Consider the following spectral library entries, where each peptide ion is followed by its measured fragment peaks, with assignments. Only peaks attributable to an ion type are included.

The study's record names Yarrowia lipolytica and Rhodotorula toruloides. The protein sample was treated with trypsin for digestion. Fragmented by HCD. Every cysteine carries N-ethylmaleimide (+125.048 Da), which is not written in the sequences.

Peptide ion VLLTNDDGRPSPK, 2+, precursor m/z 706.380
129.102; 5 "y1-18" / 147.113; 7 "y1" / 185.164; 59 "a2" / 213.159; 72 "b2" / 215.139; 6 "internal LT" / 244.164; 16 "y2" / 326.242; 11 "b3" / 428.252; 9 "y4" /
493.245; 11 "y9^2+" / 543.765; 40 "y10^2+" / 591.297; 10 "y11-18^2+" / 600.308; 100 "y11^2+" / 641.374; 29 "y6" / 647.850; 8 "y12-18^2+" / 656.849; 41 "y12^2+" / 697.377; 28 "precursor-18^2+" /
756.400; 25 "y7" / 871.432; 15 "y8" / 968.450; 10 "y9-17" / 984.520; 15 "b9" / 985.479; 52 "y9" / 1069.484; 12 "y10-17" / 1086.528; 92 "y10" / 1199.612; 69 "y11"
Chance of being right: 0.99